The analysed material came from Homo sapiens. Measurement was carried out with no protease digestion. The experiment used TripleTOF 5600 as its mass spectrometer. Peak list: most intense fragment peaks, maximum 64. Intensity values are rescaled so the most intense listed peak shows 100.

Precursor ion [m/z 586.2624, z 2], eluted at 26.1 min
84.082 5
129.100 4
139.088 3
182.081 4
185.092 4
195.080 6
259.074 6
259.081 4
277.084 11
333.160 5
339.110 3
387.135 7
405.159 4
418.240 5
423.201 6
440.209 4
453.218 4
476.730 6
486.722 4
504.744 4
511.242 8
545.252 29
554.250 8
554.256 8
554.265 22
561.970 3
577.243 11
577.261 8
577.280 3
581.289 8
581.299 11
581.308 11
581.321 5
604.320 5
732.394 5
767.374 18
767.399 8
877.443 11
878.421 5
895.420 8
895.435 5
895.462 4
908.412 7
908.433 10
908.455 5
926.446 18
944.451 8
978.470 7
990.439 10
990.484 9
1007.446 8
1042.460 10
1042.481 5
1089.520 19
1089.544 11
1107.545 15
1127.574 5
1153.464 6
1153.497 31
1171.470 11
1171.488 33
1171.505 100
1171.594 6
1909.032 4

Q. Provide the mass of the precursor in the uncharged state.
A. 1170.510 Da, where the mass equals 2 times (m/z − 1.00728).

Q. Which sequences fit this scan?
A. EM(ox)QWKRDY [high]

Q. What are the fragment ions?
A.
- precursor-CH4SO 2+, 554.27
- b7-CH4SO, 926.45
- y5, 767.37
- y6-H2O, 877.44
- y4, 581.31
- b2, 277.08
- b7, 990.44
- precursor-H2O 2+, 577.26
- b3-H2O, 387.14
- y7-CH4SO, 978.47
- b2-H2O, 259.07
- y7, 1042.48
- y6, 895.44
- y6-NH3, 878.42
- Imm-K-NH3, 84.08
- y3, 453.22
- b7-H2O 2+, 486.72
- y1, 182.08

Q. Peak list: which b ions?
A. b2 and b7.

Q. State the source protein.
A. NADH dehydrogenase [ubiquinone] 1 beta subcomplex subunit 10 (NDUFB10, O96000), residues 83 to 90.

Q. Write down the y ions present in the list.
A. y1, y3, y4, y5, y6 and y7.

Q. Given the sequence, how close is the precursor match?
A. The calculated m/z equals 586.2637; accordingly, the error equals -2.2 ppm.